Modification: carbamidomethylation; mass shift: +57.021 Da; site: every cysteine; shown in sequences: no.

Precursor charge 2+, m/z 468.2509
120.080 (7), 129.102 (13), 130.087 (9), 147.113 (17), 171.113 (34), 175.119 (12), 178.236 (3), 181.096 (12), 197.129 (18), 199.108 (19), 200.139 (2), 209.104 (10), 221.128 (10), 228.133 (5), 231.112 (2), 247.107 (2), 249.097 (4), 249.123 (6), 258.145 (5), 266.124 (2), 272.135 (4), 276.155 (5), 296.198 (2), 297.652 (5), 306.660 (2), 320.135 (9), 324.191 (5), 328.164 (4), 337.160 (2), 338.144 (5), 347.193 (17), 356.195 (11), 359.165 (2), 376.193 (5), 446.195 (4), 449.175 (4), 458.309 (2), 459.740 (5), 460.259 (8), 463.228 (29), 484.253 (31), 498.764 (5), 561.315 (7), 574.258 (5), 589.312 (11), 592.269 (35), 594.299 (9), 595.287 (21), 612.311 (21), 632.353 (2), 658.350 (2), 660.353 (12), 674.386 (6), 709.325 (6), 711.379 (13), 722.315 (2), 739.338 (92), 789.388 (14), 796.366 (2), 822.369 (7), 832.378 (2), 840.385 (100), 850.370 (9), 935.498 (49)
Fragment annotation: precursor+ (935.50) | y4+ (484.25) | y5-NH3+ (595.29) | y5+ (612.31) | a2+ (197.13) | y3+ (347.19) | y1+ (147.11) | b7+ (789.39) | y6+ (711.38) | y1-H2O+ (129.10) | b6+ (660.35) | b5+ (589.31) | y6++ (356.20) | y1-NH3+ (130.09) | y5-H2O+ (594.30) | HAE-H2O internal (320.14) | a5+ (561.32) | HAE internal (338.14) | y5-H2O++ (297.65) | precursor-NH3++ (459.74) | y2+ (276.16) | b3+ (324.19) | y2-H2O+ (258.15) | a3+ (296.20) | y5++ (306.66) | a6+ (632.35) | QHA internal (337.16)
Best hit: [-17.0265]-QLVQHAEK
How sure: 0.99
PTMs: cyclisation to pyroglutamate on the N-terminus
Theoretical neutral mass: 934.4872 Da
Precursor error: +0.0 ppm
Share of listed intensity explained: 41%
Backbone bonds with an ion: 6 of 7
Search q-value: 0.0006
Neutral mass: 934.487 Da
Order not fixed by the main ion series: Q1-L2

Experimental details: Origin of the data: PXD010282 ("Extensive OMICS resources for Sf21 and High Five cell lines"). The study covers Spodoptera frugiperda and Trichoplusia ni. Sample details: strain: High Five; material: cells; extract: tryptic peptides, high pH reversed-phase prefractionated; method: MaxQuant Andromeda peak list, HCD FTMS. Digestion enzyme: trypsin. Where isotope peaks gave a fragment's charge, it was converted to its singly charged m/z.